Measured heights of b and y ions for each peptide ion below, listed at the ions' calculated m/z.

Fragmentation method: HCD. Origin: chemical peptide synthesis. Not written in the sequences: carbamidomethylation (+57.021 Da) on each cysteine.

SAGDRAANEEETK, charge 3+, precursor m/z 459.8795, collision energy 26
147.113 30 "y1"
159.076 150 "b2"
248.160 60 "y2"
377.203 10 "y3"
487.226 10 "b5"
506.246 20 "y4"
524.257 40 "y9++"
581.770 30 "y10++"
610.281 1000 "y11++"
635.288 20 "y5"
645.800 200 "y12++"
749.331 20 "y6"

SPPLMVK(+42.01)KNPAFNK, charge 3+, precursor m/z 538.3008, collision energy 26
185.092 110 "b2"
261.156 20 "y2"
288.661 10 "y5++"
408.224 10 "y3"
494.782 10 "y8++"
544.317 20 "y9++"
576.314 60 "y5"
609.837 70 "y10++"
666.379 50 "y11++"
690.357 30 "y6"
714.905 1000 "y12++"
763.432 20 "y13++"
818.452 20 "y7"
988.557 20 "y8"
1087.626 10 "y9"
1218.666 10 "y10"

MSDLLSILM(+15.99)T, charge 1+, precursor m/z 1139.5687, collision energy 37
219.080 160 "b2"
267.101 280 "y2"
334.107 1000 "b3"
380.185 90 "y3"
447.191 260 "b4"
560.275 50 "b5"
647.307 40 "b6"

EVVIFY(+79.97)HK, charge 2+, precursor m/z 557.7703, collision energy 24
147.113 120 "y1"
229.118 670 "b2"
284.172 80 "y2"
328.187 370 "b3"
337.639 30 "y4++"
394.181 210 "y5++"
441.271 70 "b4"
443.715 640 "y6++"
493.249 90 "y7++"
527.201 270 "y3"
674.270 1000 "y4"
787.354 920 "y5"
886.422 720 "y6"

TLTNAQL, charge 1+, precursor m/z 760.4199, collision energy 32
132.102 30 "y1"
215.139 760 "b2"
260.160 450 "y2"
316.187 290 "b3"
331.198 180 "y3"
430.230 150 "b4"
445.241 70 "y4"
501.267 1000 "b5"
546.288 120 "y5"
629.325 90 "b6"

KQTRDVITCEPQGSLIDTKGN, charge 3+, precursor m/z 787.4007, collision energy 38
133.061 666 "y1"
257.161 111 "b2"
315.172 611 "b5++"
318.177 1000 "y3"
364.706 222 "b6++"
419.225 666 "y4"
421.248 222 "b7++"
471.772 222 "b8++"
514.310 222 "b4"
534.252 555 "y5"
551.787 167 "b9++"
565.296 222 "y11++"
616.309 167 "b10++"
629.337 778 "b5"
647.336 222 "y6"
728.405 666 "b6"
841.489 666 "b7"
904.473 278 "y9"
942.537 278 "b8"
971.489 111 "b17++"
1129.585 333 "y11"
1231.610 722 "b10"